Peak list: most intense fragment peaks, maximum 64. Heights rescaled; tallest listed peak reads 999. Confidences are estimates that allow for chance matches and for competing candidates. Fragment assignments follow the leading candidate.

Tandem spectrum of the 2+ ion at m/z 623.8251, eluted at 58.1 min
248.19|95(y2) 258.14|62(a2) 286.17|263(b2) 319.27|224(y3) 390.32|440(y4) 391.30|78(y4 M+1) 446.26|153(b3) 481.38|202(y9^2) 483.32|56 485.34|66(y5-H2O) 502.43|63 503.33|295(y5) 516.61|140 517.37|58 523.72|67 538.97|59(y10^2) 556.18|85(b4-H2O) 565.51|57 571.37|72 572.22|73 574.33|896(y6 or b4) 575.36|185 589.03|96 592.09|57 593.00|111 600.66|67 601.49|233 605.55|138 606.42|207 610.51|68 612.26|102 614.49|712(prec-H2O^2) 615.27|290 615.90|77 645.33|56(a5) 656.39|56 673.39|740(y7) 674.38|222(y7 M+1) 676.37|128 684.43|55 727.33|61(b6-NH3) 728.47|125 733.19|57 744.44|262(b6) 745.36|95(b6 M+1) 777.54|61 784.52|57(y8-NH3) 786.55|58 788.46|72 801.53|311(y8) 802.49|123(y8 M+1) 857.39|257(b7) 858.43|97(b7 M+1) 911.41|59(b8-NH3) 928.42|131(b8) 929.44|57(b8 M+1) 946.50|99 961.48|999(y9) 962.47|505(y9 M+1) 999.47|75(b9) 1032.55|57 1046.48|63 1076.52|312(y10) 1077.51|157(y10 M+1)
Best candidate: [+57.0215]-LDC[+57.0215]QVALAATK (85%); or another sequence or form (15%)
Mods: carbamidomethylation on the N-terminus and carbamidomethylation on C3
Elemental formula: C52H91N15O18S
Explained intensity: 73%
Bond coverage: 8 of 10
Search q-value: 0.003

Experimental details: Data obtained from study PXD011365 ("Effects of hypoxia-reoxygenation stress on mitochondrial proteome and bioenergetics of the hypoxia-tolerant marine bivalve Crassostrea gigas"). organism=Magallana gigas. Sample conditions: material: gill mitochondria; extract: phosphoprotein-enriched mitochondrial proteins. Digestion protease: trypsin. MS/MS fragmentation: CID. The fragment scans are low resolution (about ±0.5 m/z).